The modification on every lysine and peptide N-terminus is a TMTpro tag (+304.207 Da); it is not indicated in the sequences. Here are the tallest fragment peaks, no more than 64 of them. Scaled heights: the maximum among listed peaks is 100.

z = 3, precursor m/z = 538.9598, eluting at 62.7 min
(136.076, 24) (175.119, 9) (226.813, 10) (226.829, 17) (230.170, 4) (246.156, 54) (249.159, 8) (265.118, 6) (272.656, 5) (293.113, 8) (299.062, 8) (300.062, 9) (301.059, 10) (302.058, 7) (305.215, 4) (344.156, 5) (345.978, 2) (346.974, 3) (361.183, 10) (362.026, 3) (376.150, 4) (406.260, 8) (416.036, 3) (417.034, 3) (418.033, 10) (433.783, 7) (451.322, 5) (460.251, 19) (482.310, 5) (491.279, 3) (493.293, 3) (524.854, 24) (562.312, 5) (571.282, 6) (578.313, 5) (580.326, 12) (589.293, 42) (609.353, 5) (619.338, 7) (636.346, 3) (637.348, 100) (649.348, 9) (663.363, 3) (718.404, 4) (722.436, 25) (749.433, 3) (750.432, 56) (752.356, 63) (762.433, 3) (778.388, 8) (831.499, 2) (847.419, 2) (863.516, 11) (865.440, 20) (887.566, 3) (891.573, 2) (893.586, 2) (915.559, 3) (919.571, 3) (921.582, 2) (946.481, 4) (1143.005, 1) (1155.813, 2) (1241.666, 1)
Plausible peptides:
* TSSGILYEVDAR, 0.99
Modified residues: only the fixed ones
Chemical formula: C64[13C]7H116N16[15N]2O24
Calculated monoisotopic mass: 1613.8585 Da
Precursor mass error: -0.6 ppm
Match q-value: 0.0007
Order taken from the database: none
Peak annotations:
175.119 → y1 +R
246.156 → y2 +A
361.183 → y3 +D
460.251 → y4 +V
589.293 → y5 +E
752.356 → y6 +Y
865.440 → y7 +L
406.260 → b1 +T
493.293 → b2 +S
580.326 → b3 +S
637.348 → b4 +G
750.432 → b5 +I
863.516 → b6 +L
344.156 → y3-NH3
571.282 → y5-H2O
562.312 → b3-H2O
619.338 → b4-H2O
609.353 → a4
722.436 → a5
265.118 → int. YE-CO
293.113 → int. YE
136.076 → Imm-Y
305.215 → whole tag

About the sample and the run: The proteins underwent trypsin digestion. The instrument was Orbitrap Fusion Lumos.